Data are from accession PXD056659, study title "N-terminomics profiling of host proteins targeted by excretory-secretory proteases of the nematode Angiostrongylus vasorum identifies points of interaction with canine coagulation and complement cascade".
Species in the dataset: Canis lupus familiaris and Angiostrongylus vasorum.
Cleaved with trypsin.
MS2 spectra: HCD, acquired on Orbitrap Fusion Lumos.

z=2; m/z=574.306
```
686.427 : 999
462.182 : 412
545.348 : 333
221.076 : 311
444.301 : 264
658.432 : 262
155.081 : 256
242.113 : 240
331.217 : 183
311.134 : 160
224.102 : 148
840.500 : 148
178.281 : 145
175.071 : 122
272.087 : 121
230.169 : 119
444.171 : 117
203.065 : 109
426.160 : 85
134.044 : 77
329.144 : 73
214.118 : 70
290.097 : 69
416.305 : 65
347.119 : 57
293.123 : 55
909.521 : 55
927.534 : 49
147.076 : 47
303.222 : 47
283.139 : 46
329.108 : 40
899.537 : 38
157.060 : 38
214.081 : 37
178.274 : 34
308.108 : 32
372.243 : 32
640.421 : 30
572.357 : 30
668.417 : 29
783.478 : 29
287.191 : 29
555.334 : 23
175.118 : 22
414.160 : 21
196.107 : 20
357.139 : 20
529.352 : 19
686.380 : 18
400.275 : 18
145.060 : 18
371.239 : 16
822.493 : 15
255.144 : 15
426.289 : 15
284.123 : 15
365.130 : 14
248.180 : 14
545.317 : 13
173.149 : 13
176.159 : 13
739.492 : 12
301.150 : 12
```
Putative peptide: [+229.1629]-TLEIPGSSD 99%
Molecular formula: C46[13C]4H83N10[15N]O19; Calculated monoisotopic mass: 1146.5971 Da; Intensity explained: 80%; Bonds covered: 7 of 8; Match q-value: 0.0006; Neutral mass: 1146.597 Da; Cleavage: one end was not made by the enzyme
Fragment assignments:
134.044	y1
145.060	int. GS
147.076	int. SS-CO
155.081	int. PG
157.060	int. SS-H2O
175.071	int. SS
203.065	y2-H2O
221.076	y2
224.102	int. PGS-H2O
230.169	cleaved tag
242.113	int. PGS
290.097	y3-H2O
303.222	a1
308.108	y3
329.144	int. PGSS
331.217	b1
347.119	y4-H2O
365.130	y4
416.305	a2
426.289	b2-H2O
444.171	y5-H2O
444.301	b2
462.182	y5
545.348	a3
555.334	b3-H2O
658.432	a4
668.417	b4-H2O
686.427	b4
783.478	b5
822.493	b6-H2O
840.500	b6
899.537	a7
909.521	b7-H2O
927.534	b7